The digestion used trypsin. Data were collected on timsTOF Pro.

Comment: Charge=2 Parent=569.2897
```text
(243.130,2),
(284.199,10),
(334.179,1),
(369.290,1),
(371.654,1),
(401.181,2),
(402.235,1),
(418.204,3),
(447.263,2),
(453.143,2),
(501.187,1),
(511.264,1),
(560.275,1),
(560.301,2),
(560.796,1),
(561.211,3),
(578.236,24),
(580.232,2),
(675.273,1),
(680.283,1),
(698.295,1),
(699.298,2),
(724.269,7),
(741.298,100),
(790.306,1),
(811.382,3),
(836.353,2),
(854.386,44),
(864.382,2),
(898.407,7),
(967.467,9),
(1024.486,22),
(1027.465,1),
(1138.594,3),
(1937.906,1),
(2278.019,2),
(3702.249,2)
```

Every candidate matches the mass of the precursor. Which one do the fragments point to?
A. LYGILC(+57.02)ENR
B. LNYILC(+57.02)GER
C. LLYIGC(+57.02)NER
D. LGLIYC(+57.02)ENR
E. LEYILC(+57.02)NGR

Select D (LGLIYC(+57.02)ENR). b and y ions matched in the spectrum: 5 for A, 1 for B, 3 for C, 7 for D and 2 for E.

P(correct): 99%
Assignments:
418.204	y3
578.236	y4
741.298	y5
854.386	y6
967.467	y7
1024.486	y8
284.199	b3
401.181	y3-NH3
561.211	y4-NH3
724.269	y5-NH3
447.263	internal-GLIY
453.143	internal-YC(+57.02)E